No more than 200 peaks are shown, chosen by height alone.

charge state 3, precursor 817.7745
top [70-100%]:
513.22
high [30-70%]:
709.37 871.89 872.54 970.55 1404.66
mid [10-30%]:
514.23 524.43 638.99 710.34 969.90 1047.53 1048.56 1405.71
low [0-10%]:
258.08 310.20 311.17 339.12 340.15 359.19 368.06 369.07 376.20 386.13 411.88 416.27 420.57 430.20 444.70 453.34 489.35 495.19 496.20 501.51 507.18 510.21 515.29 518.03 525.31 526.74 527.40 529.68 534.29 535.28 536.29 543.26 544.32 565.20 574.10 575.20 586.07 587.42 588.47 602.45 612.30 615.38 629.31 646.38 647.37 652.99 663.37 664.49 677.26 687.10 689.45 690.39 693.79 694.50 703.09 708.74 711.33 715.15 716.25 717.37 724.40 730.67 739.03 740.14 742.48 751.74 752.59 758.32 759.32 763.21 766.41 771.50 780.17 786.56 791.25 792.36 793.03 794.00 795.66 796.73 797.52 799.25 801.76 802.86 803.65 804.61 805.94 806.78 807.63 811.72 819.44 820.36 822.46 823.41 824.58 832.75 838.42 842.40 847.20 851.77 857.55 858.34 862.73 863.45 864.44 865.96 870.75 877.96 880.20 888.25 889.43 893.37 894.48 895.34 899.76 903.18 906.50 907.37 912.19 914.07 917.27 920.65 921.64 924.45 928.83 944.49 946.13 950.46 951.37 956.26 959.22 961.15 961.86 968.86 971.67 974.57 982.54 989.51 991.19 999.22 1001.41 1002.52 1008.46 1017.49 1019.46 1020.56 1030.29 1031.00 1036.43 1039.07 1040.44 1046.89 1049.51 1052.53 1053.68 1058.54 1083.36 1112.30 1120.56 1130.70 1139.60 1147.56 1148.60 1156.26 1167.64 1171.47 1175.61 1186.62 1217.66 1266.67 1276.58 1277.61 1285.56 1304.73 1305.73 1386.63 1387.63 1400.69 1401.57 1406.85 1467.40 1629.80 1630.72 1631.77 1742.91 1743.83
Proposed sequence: [TMT6plex]-AELFESLQEQPGALPVPGPSR (prob. 0.99)
Precursor error: +0.3 ppm; Matched intensity: 55%; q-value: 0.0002
Peaks accounted for: 513.22 = y5; 709.37 = y7; 822.46 = y8; 1047.53 = y11; 524.43 = y11^2; 1175.61 = y12; 588.47 = y12^2; 543.26 = b3; 690.39 = b4; 906.50 = b6; 1019.46 = b7; 1147.56 = b8; 1276.58 = b9; 638.99 = b9^2; 1404.66 = b10; 1629.80 = b13; 871.89 = b14^2; 920.65 = b15^2; 969.90 = b16^2; 1743.83 = y17-H2O; 1386.63 = b10-H2O; 961.15 = b16-H2O^2; 514.23 = y5 13C; 544.32 = b3 13C; 710.34 = y7 13C; 823.41 = y8 13C; 907.37 = b6 13C; 1020.56 = b7 13C; 1048.56 = y11 13C; 1148.60 = b8 13C; 1277.61 = b9 13C; 1387.63 = b10-H2O 13C; 1405.71 = b10 13C

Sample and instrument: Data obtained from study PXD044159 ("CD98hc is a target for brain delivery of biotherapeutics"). Source species: Homo sapiens. Digestion: trypsin. Instrument: Orbitrap Fusion; fragmentation: CID. Low-resolution MS/MS; allow 0.5 m/z on fragment masses.